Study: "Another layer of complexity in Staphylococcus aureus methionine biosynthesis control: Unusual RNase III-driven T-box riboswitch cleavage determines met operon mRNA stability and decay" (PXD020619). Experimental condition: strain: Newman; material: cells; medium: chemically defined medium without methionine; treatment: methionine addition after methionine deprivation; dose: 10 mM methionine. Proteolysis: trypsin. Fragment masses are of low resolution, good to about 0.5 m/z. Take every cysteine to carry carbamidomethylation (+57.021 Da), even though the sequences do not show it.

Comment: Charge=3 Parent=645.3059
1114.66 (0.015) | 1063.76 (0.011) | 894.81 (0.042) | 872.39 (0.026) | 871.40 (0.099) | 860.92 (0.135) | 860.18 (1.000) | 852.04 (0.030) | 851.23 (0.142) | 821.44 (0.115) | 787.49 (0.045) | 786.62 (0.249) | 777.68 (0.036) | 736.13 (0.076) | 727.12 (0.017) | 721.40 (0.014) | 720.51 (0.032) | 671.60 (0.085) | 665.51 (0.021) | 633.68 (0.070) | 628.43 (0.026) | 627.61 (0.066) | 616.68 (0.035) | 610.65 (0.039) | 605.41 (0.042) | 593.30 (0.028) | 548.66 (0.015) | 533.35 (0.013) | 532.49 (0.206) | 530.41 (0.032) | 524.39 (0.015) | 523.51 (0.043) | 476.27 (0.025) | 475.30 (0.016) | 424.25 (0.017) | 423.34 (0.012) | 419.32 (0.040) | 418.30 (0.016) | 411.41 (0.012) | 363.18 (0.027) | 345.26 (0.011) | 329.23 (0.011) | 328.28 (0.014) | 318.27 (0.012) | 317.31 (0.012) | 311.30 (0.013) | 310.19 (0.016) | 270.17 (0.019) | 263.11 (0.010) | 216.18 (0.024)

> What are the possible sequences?
SKFTEYDNKTDESIEK 99%

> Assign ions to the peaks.
* 860.18 = y14^2
* 786.62 = y13^2
* 532.49 = y9^2
* 851.23 = y14-H2O^2 or y14-NH3^2
* 821.44 = y7
* 871.40 = b7
* 671.60 = y11^2
* 736.13 = y12^2
* 605.41 = y5
* 720.51 = y6
* 593.30 = b5
* 363.18 = b3
* 872.39 = b7 isotope
* 476.27 = y4
* 216.18 = b2
* 665.51 = b11^2
* 721.40 = y6 isotope

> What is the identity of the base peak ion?
The identity of the m/z 860.18 peak is y14^2: the last 14 residues (FTEYDNKTDESIEK), charge 2+.